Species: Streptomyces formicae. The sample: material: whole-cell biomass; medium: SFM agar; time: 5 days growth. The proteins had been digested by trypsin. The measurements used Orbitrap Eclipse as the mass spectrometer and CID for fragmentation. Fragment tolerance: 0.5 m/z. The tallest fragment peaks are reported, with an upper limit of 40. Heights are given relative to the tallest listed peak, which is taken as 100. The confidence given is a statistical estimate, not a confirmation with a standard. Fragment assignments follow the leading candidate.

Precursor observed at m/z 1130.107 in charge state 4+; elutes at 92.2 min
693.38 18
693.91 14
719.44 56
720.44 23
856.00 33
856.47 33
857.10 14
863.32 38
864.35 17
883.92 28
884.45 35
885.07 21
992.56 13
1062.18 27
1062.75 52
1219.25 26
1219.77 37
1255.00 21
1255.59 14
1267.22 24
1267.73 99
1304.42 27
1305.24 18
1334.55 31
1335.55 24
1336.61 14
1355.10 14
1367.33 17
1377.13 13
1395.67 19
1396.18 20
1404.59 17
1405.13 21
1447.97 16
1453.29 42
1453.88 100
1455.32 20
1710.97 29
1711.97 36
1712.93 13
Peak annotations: 719.44 = y4; 693.38 = y7(2+); 1710.97 = y10; 856.47 = y10(2+); 1062.18 = y20(3+); 1219.25 = y24(3+); 863.32 = b5; 1334.55 = b9; 884.45 = b10(2+); 1255.00 = b16(2+); 1304.42 = b17(2+); 1355.10 = b18(2+); 1404.59 = b19(2+); 1267.22 = b25(3+); 1395.67 = b19-NH3(2+) or b19-H2O(2+); 720.44 = y4 iso1; 864.35 = b5 iso1; 1335.55 = b9 iso1; 1711.97 = y10 iso1
Best hit: (tmtpro)-DC(cam)PADWGLDK(tmtpro)PIQC(cam)GWVTVPLDYAK(tmtpro)PNGK(tmtpro) (90%)
Modifications: a TMTpro tag on the N-terminus, carbamidomethylation on C2, a TMTpro tag on K10, carbamidomethylation on C14, a TMTpro tag on K25 and a TMTpro tag on K29 | Elemental formula: C180[13C]28H322N42[15N]8O56S2 | Bond coverage: 9 of 28 | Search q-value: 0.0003 | Taxon: Streptomyces formicae | Measured neutral mass: 4516.399 Da